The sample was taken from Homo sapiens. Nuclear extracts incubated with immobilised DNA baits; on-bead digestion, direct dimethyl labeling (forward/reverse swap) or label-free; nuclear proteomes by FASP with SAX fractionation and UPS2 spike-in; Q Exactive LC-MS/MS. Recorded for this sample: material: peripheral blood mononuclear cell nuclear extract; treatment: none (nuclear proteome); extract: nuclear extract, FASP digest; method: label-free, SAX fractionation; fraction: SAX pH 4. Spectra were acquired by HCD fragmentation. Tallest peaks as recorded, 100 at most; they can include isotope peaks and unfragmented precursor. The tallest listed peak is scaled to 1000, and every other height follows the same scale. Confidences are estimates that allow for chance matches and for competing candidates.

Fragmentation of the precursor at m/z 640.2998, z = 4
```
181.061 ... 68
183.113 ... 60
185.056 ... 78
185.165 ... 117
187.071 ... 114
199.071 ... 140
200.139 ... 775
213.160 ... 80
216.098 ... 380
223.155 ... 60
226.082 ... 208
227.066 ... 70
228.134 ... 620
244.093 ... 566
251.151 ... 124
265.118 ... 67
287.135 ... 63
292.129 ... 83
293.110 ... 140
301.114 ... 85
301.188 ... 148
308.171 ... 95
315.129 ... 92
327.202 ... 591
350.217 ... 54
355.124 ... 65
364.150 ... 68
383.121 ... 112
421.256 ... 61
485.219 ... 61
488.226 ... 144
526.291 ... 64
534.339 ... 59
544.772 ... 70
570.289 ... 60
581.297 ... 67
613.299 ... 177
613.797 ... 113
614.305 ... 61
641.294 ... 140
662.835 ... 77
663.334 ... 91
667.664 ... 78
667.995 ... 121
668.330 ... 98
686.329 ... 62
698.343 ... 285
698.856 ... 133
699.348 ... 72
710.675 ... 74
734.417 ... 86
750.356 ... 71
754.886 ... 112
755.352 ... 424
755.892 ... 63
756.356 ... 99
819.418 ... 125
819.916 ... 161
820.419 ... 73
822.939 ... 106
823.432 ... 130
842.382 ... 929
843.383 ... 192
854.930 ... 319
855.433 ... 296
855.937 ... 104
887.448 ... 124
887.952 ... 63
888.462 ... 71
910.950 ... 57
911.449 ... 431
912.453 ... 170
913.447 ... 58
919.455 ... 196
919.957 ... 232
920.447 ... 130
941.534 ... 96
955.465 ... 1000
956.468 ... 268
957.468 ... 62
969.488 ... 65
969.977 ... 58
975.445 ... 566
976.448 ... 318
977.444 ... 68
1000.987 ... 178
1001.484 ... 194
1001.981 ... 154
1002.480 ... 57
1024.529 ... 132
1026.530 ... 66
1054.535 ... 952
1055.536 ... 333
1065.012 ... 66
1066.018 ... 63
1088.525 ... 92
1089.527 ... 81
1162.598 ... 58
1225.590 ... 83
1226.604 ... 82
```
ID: NEGEGAYEAELAVHLPQGAHYM[Oxidation]R, probability 0.99
PTMs: oxidation on M22
Precursor mass error: +1.8 ppm
Explained intensity: 44%
From protein: Integrin alpha-IIb (ITGA2B, P08514)
Observed mass: 2557.170 Da
Residues the ladder does not order: N1-E2, G5-A6, P16-H20, Y21-R23
Peak identities:
485.219: y3
975.445: y8
488.226: y8++
1088.525: y9
544.772: y9++
1225.590: y10
613.299: y10++
662.835: y11++
698.343: y12++
754.886: y13++
819.418: y14++
854.930: y15++
570.289: y15+++
919.455: y16++
1000.987: y17++
667.664: y17+++
1065.012: y19++
244.093: b2
301.114: b3
911.449: y8-CH4SO
1024.529: y9-CH4SO
581.297: y10-CH4SO++
910.950: y16-NH3++
226.082: b2-H2O
227.066: b2-NH3
216.098: a2
292.129: internal GAY
308.171: internal AVH
315.129: internal GEGA
350.217: internal VHL
364.150: internal AYE
421.256: internal LAVH
613.797: y10++ isotope
663.334: y11++ isotope
667.995: y17+++ isotope
668.330: y17+++ 2nd isotope
819.916: y14++ isotope
820.419: y14++ 2nd isotope
855.433: y15++ isotope
855.937: y15++ 2nd isotope
912.453: y8-CH4SO isotope
919.957: y16++ isotope
976.448: y8 isotope
977.444: y8 2nd isotope
1001.484: y17++ isotope
1001.981: y17++ 2nd isotope
1002.480: y17++ 3rd isotope
1089.527: y9 isotope
1226.604: y10 isotope